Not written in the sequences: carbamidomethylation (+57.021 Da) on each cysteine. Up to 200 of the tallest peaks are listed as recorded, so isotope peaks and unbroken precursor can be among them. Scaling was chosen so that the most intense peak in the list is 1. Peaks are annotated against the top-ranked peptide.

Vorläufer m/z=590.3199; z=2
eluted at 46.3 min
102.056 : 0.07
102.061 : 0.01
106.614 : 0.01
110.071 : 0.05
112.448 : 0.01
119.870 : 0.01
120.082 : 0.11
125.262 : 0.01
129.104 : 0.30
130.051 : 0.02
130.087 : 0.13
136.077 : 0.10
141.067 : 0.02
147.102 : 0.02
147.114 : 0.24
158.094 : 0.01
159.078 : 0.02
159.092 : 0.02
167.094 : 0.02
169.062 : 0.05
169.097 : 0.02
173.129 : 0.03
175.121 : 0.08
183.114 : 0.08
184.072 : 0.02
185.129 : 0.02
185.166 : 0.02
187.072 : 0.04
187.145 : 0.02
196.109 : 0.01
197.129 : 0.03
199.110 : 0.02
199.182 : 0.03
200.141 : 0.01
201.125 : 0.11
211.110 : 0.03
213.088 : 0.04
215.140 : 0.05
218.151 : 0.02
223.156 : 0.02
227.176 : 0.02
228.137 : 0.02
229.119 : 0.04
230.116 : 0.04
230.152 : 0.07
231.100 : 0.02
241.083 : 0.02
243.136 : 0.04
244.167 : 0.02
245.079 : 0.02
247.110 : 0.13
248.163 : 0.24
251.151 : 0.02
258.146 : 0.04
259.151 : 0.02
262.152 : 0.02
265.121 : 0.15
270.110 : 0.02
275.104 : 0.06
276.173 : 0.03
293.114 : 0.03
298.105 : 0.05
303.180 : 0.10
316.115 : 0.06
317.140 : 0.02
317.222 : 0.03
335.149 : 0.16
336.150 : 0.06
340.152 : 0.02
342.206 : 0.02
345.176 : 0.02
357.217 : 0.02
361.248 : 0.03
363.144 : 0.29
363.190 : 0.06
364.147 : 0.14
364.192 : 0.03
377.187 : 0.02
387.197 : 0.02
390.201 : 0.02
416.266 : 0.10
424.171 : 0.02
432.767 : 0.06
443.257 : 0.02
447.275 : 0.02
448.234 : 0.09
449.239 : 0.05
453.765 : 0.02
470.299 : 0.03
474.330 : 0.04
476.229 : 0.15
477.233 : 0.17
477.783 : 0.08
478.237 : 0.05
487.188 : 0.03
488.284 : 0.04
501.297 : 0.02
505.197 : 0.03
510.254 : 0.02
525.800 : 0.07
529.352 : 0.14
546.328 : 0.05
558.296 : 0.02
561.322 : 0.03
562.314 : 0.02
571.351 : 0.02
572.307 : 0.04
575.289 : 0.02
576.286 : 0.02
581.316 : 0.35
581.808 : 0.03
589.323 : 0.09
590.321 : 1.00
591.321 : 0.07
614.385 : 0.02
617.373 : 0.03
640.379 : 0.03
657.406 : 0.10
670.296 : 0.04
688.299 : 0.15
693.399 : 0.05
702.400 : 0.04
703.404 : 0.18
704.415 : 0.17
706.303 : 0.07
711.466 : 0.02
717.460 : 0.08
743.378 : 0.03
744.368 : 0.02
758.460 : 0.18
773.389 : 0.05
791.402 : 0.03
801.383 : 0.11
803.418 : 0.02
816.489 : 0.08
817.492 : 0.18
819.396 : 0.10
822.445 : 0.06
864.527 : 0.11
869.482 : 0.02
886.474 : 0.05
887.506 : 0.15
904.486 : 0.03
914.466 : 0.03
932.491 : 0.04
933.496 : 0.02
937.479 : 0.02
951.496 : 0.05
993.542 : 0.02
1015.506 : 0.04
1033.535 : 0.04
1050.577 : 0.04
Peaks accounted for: 102.06 = a1, 120.08 = F immonium, 129.10 = y1-H2O, 130.09 = y1-NH3, 147.11 = y1, 159.08 = a2, 169.06 = b2-H2O, 187.07 = b2, 230.15 = y2-H2O, 248.16 = y2, 298.11 = b3-H2O, 316.12 = b3, 342.21 = internal DII, 357.22 = internal KDI, 361.25 = y3, 432.77 = y7(2+), 443.26 = internal DIIT, 470.30 = internal KDII, 474.33 = y4, 488.28 = y8-H2O(2+), 525.80 = y9(2+), 571.35 = y5-H2O, 581.32 = precursor-H2O(2+), 581.81 = precursor-NH3(2+), 590.32 = precursor(2+), 688.30 = b6-H2O, 706.30 = b6, 717.46 = y6, 791.40 = a7, 801.38 = b7-H2O, 819.40 = b7, 864.53 = y7, 904.49 = a8, 914.47 = b8-H2O, 932.49 = b8, 933.50 = b8 iso1, 1015.51 = b9-H2O, 1033.54 = b9, 1050.58 = y9
Candidate: EGQ(deam)FKDIITK
How sure: 0.99
Modified residues: deamidation on Q3
Chemical formula: C53H86N12O18
Precursor error: +5.9 ppm
Cleavages seen: 8 of 9
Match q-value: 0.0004

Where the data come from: The sample is from Homo sapiens. The sample: strain: RKO; material: cell lysate; health: colorectal cancer; treatment: glyceraldehyde 3-phosphate. enzyme=trypsin. Precursors were fragmented using HCD; instrument: Orbitrap Fusion Lumos.